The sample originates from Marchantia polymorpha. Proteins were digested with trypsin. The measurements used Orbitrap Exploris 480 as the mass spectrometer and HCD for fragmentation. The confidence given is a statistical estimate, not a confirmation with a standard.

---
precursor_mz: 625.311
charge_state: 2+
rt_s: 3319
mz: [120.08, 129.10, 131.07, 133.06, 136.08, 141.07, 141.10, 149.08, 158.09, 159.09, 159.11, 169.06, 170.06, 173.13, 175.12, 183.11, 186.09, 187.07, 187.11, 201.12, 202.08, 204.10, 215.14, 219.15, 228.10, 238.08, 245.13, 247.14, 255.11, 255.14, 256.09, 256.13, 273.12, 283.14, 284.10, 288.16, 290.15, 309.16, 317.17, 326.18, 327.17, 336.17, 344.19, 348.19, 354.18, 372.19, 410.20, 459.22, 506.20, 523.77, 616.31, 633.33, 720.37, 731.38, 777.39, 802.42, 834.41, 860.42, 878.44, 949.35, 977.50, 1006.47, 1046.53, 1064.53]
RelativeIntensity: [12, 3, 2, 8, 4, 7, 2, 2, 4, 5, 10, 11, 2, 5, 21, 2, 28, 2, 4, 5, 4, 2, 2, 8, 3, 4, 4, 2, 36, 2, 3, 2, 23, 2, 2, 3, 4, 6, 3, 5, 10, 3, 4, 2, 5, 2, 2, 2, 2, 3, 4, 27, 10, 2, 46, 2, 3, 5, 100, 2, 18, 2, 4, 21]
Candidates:
1) ANSVTGSPFVDR, probability 0.99
Modifications: none
Formula: C53H84N16O19
Bonds covered: 8 of 11
Precursor neutral mass: 1248.607 Da
Assigned peaks: F immonium = 120.08, a2 = 158.09, internal SV-CO = 159.11, b2-NH3 = 169.06, internal VT-CO = 173.13, y1 = 175.12, internal VT-H2O = 183.11, b2 = 186.09, internal SV = 187.11, internal VT = 201.12, internal NS = 202.08, internal FV-CO = 219.15, a3 = 245.13, internal FV = 247.14, b3-H2O = 255.11, b3-NH3 = 256.09, b3 = 273.12, internal SVT = 288.16, y2 = 290.15, a4 = 344.19, b4-H2O = 354.18, b4 = 372.19, internal PFVD = 459.22, y10-H2O^2 = 523.77, precursor-H2O^2 = 616.31, y5 = 633.33, y6 = 720.37, y7 = 777.39, y8-H2O = 860.42, y8 = 878.44, y9 = 977.50, y10-H2O = 1046.53, y10 = 1064.53